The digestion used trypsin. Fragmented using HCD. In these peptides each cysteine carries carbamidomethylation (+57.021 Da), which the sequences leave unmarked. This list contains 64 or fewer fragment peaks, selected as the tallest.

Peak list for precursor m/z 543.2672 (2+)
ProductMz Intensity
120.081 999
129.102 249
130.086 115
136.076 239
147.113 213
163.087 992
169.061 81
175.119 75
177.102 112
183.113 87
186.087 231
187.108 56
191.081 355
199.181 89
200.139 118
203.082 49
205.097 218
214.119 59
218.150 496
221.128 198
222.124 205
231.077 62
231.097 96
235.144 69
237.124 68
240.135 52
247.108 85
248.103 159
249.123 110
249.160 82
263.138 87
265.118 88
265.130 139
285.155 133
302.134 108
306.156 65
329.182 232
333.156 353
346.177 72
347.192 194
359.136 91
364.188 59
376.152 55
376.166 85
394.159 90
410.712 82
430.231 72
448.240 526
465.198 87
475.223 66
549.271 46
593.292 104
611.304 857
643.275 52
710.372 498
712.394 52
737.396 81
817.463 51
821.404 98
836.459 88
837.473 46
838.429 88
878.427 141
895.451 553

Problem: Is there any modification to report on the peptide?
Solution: Yes, the peptide is modified: carbamylation on the N-terminus.

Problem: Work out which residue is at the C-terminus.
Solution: K, lysine.

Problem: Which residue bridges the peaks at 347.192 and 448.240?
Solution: The observed gap, 101.048, agrees with the residue mass of threonine (T), 101.048.

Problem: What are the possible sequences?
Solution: (carb)-FGQVYTEAK (0.99)

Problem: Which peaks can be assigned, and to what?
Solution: 120.08: F immonium | 163.09: a1 | 611.30: y5 | 895.45: y8 | 448.24: y4 | 710.37: y6 | 218.15: y2 | 191.08: b1 | 129.10: y1-18 | 136.08: Y immonium | 329.18: y3-18 | 186.09: int(GQ) | 147.11: y1 | 347.19: y3 | 248.10: b2 | 878.43: y8-17 | 285.16: int(GQV) | 200.14: y2-18 | 130.09: y1-17 | 302.13: int(TEA) | 593.29: y5-18 | 821.40: y7-17 | 231.10: int(TE) | 359.14: b3-17 | 394.16: int(YTE) | 838.43: y7 | 265.12: int(YT) | 263.14: int(VY) | 465.20: int(YTEA) | 247.11: int(YT-18) | 410.71: y7-18^2 | 346.18: int(VYT-18) | 430.23: y4-18 | 235.14: int(VY-28) | 237.12: int(YT-28) | 306.16: y5^2 | 364.19: int(VYT) | 376.15: int(YTE-18)

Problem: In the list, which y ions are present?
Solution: y1, y2, y3, y4, y5, y6, y7 and y8.

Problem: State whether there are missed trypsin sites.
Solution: Zero.

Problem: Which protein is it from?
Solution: Dolichyl-diphosphooligosaccharide--protein glycosyltransferase subunit STT3A (STT3A, P46977), residues 647 to 655.